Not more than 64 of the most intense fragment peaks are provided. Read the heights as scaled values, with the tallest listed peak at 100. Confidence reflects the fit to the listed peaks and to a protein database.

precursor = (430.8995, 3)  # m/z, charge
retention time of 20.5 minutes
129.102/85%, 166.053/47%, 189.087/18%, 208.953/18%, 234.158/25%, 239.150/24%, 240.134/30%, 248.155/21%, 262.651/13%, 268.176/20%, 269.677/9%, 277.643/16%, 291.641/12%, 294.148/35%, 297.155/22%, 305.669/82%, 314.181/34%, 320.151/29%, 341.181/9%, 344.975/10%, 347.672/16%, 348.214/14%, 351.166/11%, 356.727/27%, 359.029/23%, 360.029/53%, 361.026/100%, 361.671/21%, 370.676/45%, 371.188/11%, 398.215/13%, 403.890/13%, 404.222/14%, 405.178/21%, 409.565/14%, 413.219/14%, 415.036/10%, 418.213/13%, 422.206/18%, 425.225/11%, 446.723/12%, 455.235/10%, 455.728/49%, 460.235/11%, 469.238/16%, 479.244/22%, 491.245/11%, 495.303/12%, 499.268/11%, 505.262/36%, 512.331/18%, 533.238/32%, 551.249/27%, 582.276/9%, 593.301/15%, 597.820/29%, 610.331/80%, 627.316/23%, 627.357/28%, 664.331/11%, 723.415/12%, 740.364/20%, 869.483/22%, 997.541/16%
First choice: KRVQDLEQKM[Oxidation]
Match confidence: confident
Mods: oxidation on M10
Mass error: +0.4 ppm
Intensity explained: 36%
Backbone bonds with an ion: 6 of 9
Protein: Signal transducer and activator of transcription 3 (STAT3, P40763)
Residues: 153-162
Labelled peaks: {"166.05": "y1", "294.15": "y2", "422.21": "y3", "551.25": "y4", "664.33": "y5", "512.33": "b4", "627.36": "b5", "314.18": "b5²⁺", "869.48": "b7", "997.54": "b8", "405.18": "y3-NH3", "533.24": "y4-H2O", "268.18": "b2-NH3", "495.30": "b4-NH3", "248.16": "b4-NH3²⁺", "610.33": "b5-NH3", "305.67": "b5-NH3²⁺", "723.42": "b6-NH3", "409.57": "precursor-CH4SO³⁺", "425.23": "precursor-NH3³⁺"}

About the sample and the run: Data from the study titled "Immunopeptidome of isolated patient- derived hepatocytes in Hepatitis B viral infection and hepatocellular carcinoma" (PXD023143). The sample comes from Homo sapiens. Sample details: extract: HLA-I bound peptides (immunoprecipitation). Prep note: protease digestion skipped. The peptide ions were fragmented by HCD; the mass spectrometer was Orbitrap Fusion Lumos.